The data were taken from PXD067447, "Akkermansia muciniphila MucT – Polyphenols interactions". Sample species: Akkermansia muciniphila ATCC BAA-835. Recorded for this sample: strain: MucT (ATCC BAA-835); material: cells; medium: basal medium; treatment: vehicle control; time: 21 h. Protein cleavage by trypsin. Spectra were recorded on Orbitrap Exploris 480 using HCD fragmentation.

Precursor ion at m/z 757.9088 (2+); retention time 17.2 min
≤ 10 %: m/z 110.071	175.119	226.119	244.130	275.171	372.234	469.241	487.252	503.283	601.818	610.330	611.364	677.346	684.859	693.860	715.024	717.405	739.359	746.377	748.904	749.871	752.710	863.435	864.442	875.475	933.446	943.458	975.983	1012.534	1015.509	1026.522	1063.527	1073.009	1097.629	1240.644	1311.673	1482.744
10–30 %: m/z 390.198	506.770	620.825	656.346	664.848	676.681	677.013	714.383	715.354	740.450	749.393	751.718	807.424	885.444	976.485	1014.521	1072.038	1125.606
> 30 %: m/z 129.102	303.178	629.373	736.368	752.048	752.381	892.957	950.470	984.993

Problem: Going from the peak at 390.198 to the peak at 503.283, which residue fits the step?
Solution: The gap amounts to 113.085; the matching residue is leucine or isoleucine (L/I) at residue mass 113.084.

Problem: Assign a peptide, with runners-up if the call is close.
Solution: YRNIGISAHIDAGK
Match confidence: confident

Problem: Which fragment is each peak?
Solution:
y3 275.171
y4 390.198
y5 503.283
b6 717.405
b8 875.475
b9 1012.534
b9^2 506.770
b11 1240.644
b11^2 620.825
b12 1311.673
b12^2 656.346
b13^2 684.859
y1-H2O 129.102
precursor-H2O^2 748.904
precursor-NH3^2 749.393
immonium H 110.071

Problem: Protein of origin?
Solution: Elongation factor G (fusA, B2UMU2), residues 17 to 30.

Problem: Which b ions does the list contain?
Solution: b6, b8, b9, b11, b12 and b13.

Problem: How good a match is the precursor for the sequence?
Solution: Calc. m/z 757.9073, error +1.9 ppm.